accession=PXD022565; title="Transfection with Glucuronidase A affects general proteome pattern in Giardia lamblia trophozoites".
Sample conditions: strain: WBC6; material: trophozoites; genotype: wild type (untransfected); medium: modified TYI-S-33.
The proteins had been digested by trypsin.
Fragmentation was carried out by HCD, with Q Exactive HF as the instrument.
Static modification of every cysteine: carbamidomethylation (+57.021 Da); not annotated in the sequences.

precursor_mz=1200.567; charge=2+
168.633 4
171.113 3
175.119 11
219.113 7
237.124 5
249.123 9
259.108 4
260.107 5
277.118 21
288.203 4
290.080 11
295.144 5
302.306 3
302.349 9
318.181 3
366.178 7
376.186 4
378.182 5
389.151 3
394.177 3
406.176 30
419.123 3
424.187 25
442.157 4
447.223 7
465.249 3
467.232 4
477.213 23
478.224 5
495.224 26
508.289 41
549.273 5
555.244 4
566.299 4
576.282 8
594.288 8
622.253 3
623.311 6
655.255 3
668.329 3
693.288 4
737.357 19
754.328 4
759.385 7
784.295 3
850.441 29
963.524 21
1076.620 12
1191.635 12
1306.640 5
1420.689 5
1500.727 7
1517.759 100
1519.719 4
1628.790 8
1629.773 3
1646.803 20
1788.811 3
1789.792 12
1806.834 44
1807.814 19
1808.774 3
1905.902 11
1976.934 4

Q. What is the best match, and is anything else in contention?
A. EFFAVCEPNDDIILNDGYIR - very strong

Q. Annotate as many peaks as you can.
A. y1 +R = 175.119, y2 +I = 288.203, y4 +GY = 508.289, y5 +D = 623.311, y6 +N = 737.357, y7 +L = 850.441, y8 +I = 963.524, y9 +I = 1076.620, y10 +D = 1191.635, y13 +PND = 1517.759, y13²⁺ = 759.385, y14 +E = 1646.803, y15 +C = 1806.834, y16 +V = 1905.902, y17 +A = 1976.934, b2 +EF = 277.118, b3 +F = 424.187, b4 +A = 495.224, b5 +V = 594.288, b6 +C = 754.328, y13-NH3 = 1500.727, y14-H2O = 1628.790, y14-NH3 = 1629.773, y15-H2O = 1788.811, y15-NH3 = 1789.792, b2-H2O = 259.108, b3-H2O = 406.176, b4-H2O = 477.213, b5-H2O = 576.282, a2 = 249.123, a4 = 467.232, a5 = 566.299, internal AV = 171.113, internal FA = 219.113, internal VC = 260.107, internal CE = 290.080, internal FF = 295.144, internal FAV = 318.181, internal VCE = 389.151, internal PNDD = 442.157, internal FFAV = 465.249, internal PNDDI = 555.244, internal PNDDII = 668.329

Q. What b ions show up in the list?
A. b2, b3, b4, b5 and b6.

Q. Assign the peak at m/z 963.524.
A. At m/z 963.524: y8, corresponding to the last 8 residues (ILNDGYIR), charge 1+.